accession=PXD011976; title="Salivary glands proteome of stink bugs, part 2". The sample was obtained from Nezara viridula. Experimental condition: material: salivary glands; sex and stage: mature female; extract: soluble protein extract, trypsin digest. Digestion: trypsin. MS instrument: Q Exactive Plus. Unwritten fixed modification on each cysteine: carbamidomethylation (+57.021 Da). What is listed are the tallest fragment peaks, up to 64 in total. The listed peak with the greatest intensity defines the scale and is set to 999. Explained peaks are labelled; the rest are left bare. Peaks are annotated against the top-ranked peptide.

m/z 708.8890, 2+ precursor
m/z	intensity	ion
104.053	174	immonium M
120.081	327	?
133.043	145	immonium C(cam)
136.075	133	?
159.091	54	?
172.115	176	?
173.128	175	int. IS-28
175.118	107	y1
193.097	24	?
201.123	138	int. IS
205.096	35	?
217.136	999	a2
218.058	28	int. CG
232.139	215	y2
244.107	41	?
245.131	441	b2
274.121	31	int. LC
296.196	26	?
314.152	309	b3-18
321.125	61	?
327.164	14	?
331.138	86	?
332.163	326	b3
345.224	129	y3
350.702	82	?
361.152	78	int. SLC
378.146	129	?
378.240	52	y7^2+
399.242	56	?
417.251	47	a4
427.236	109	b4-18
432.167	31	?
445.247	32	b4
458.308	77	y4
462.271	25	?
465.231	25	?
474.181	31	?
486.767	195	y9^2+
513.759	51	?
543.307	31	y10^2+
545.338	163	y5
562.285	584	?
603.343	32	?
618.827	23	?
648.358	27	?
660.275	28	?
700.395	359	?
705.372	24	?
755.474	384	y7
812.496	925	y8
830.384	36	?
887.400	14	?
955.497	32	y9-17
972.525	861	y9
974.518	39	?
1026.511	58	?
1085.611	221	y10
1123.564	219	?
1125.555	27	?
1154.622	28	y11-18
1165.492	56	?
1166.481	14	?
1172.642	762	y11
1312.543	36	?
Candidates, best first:
1. MISLCGPLSIIGR (prob. 0.99)
Chemical formula: C61H109N17O17S2
Monoisotopic mass: 1415.7629 Da
Share of listed intensity explained: 71%
Neutral mass: 1415.763 Da
Residues whose order the peaks leave open: M1-I2, P7-L8